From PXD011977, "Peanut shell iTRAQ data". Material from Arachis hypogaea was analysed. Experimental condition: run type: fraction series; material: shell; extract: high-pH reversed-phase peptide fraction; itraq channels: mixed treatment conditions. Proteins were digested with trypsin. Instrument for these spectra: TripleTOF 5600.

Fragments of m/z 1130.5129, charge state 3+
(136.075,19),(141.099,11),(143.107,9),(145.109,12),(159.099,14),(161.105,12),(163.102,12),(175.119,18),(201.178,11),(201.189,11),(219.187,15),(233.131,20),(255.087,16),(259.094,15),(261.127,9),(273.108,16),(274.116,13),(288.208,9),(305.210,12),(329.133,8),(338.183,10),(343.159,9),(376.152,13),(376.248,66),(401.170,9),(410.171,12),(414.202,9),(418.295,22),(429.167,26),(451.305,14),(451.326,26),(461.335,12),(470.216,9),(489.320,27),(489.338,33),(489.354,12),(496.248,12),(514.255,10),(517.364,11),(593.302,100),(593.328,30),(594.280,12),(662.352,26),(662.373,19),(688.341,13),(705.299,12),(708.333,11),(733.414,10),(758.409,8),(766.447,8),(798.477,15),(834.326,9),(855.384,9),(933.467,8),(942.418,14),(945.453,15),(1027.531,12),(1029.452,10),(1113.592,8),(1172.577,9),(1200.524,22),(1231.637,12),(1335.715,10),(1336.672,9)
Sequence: [iTRAQ8plex]-ALPYYDGFGGFGDSFGSFGNSSFDPASYR
Posterior probability: 90%
PTMs: an iTRAQ 8-plex tag on the N-terminus
Precursor mass error: -2.6 ppm
Backbone bonds with an ion: 13 of 28
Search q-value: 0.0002
Observed mass: 3388.517 Da
Labelled peaks:
175.119  y1
338.183  y2
496.248  y4
593.302  y5
708.333  y6
855.384  y7
942.418  y8
1029.452  y9
1200.524  y11
376.248  b1
489.338  b2
1027.531  b6
1231.637  b8
461.335  a2
136.075  imm(Y)
305.210  cleaved tag